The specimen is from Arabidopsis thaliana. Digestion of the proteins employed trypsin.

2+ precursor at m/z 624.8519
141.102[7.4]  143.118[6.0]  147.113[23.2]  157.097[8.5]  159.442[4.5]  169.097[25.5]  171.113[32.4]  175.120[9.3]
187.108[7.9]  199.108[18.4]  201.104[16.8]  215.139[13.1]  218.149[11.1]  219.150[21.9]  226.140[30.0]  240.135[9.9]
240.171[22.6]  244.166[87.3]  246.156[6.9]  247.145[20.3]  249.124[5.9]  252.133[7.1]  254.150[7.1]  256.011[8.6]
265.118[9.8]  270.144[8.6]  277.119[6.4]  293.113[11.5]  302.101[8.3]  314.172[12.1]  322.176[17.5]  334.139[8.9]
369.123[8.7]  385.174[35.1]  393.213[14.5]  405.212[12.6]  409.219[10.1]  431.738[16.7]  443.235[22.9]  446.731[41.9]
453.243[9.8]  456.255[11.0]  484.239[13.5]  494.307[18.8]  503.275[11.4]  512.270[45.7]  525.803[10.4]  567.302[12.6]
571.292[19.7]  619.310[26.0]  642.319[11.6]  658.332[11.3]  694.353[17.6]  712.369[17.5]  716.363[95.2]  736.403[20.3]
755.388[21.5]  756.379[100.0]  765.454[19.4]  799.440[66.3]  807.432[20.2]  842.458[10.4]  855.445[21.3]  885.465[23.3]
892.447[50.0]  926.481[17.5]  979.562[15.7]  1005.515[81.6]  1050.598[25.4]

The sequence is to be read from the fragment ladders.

Taking the precursor at m/z 624.8519 with its charge of 2+, we get a neutral mass of 1247.689 Da.

Beginning at water plus a proton (19.018), read the y ions from the C-terminus:
y1 147.113: +128.095 = K
y2 244.166: +97.053 = P
y4 494.307: +250.141 = a gap (could be H + L/I, in either order)
y ion 765.454: +271.147 = a gap (could be D + R, in either order)
y ion 979.562: +214.108 = a gap (could be D + V, in either order)
y ion 1050.598: +71.036 = A
Delta mass, final y ion to intact peptide (MH+): 198.10 = a gap (could be P + T, in either order)

Series: b; read from: N-terminus; start: a proton (1.007):
b2 199.108: +198.101 = a gap (could be P + T, in either order)
b3 270.144: +71.036 = A
b4 385.174: +115.030 = D
b5 484.239: +99.065 = V
b7 642.319: +158.080 = a gap (could be A + S, or G + T, in either order)
b8 755.388: +113.069 = L/I
b9 892.447: +137.059 = H
From the last b ion to the whole peptide (MH+, less water): 338.24 = residues left unassigned

The complement of y 244.166 lies 113.09 from b 892.447: L/I

Reading, N- to C-terminus: <gap 198.101>ADV<gap 158.080>LHLPK (unresolved stretches are given as masses). L stands for leucine or isoleucine, which have the same mass.

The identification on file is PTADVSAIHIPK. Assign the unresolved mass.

The gap of 198.101 is PT, calculated 198.100.
The gap of 158.080 is SA, calculated 158.069.
Calculated mass 1247.687 Da; observed 1247.689 Da.

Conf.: 99%
Fragment ions: y2 = 244.166, b9 = 892.447, b9 2+ = 446.731, b4 = 385.174, a2 = 171.113, y10 = 1050.598, y1 = 147.113, b8 = 755.388, y7 = 765.454, y4 = 494.307, b2 = 199.108, y9 = 979.562, b5 = 484.239, b7 = 642.319, b10 2+ = 503.275, y10 2+ = 525.803, SAIH internal = 409.219, b3 = 270.144, b3-H2O = 252.133